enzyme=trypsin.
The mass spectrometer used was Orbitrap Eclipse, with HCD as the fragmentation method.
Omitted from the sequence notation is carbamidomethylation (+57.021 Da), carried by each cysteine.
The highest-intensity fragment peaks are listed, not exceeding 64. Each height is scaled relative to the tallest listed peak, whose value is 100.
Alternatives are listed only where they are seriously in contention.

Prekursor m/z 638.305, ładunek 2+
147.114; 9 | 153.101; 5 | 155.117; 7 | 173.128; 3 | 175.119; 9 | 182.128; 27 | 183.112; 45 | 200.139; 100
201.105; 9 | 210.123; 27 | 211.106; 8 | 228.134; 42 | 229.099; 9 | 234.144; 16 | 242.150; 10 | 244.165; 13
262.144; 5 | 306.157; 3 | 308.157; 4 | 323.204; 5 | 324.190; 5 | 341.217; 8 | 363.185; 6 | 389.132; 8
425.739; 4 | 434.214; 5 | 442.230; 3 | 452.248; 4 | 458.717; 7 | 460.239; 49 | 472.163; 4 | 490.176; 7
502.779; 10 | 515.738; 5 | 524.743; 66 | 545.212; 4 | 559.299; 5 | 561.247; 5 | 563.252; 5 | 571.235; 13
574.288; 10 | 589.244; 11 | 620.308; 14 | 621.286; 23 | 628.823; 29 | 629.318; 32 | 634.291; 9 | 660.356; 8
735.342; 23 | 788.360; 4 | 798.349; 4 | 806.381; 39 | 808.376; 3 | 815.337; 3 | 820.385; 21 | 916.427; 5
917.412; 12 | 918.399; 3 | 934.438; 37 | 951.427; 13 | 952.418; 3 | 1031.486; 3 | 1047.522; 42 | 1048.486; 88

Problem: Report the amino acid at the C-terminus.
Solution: Lysine, symbol K.

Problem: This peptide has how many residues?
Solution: It contains 11 residues.

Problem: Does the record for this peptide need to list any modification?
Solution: No.

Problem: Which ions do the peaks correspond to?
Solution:
147.114,y1
200.139,a2
201.105,int(PM-CO)
210.123,b2-H2O
211.106,b2-NH3
228.134,b2
229.099,int(PM)
234.144,y2
308.157,b3-NH3
363.185,y3
389.132,int(PMC)
442.230,y4-H2O
460.239,y4
490.176,int(PMCT)
515.738,y9-H2O²⁺
524.743,y9²⁺
559.299,y5
589.244,int(PMCTV)
660.356,y6
820.385,y7
951.427,y8
1048.486,y9

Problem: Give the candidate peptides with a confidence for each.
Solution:
1. QVPMCTVPESK - secure
Likely also present: QVIQATAEQMR, charge 2, m/z 637.83; its peaks: y1 175.119, y2 306.157, b3 341.217, y3 434.214, y6 735.342, y7 806.381, y8 934.438, y9 1047.522